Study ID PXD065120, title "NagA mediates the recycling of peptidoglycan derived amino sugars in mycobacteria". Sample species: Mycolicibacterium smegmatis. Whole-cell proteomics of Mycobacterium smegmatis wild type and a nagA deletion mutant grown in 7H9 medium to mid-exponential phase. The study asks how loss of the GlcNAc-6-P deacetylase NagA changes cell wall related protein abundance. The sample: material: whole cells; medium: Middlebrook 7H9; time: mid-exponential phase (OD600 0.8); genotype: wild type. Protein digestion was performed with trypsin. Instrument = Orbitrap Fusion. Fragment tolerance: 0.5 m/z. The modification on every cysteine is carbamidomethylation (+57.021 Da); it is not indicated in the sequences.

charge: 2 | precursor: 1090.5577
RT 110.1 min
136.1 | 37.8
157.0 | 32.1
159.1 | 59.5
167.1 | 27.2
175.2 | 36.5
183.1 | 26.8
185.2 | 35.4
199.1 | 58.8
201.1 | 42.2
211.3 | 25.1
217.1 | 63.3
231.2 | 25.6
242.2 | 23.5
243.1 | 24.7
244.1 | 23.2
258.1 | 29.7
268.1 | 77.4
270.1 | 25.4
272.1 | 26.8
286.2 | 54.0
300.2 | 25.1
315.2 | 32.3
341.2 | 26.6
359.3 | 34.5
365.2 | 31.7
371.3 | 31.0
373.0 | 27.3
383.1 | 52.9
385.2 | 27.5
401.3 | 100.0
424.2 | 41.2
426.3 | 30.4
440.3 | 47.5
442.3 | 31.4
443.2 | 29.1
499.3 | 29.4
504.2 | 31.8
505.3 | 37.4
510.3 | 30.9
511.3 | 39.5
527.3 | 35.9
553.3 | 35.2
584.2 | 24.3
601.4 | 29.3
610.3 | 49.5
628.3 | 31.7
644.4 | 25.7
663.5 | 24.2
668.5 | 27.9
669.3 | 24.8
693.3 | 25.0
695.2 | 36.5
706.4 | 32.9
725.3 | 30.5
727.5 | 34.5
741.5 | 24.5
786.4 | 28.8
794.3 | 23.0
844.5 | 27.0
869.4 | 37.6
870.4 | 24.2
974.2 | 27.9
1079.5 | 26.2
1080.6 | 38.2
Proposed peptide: EALQDAVAAVVGATTDGPLPSTP [90%]
Cleavages seen: 8 of 22; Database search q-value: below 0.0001; Taxon: Mycolicibacterium smegmatis; Precursor neutral mass: 2179.101 Da
Marked peaks: 401.3: y4 | 217.1: y2 | 286.2: a3 | 610.3: b6-H2O | 201.1: b2 | 869.4: b9 | 727.5: b7 | 628.3: b6 | 442.3: b4 | 668.5: y7 | 183.1: b2-H2O | 870.4: b9 isotope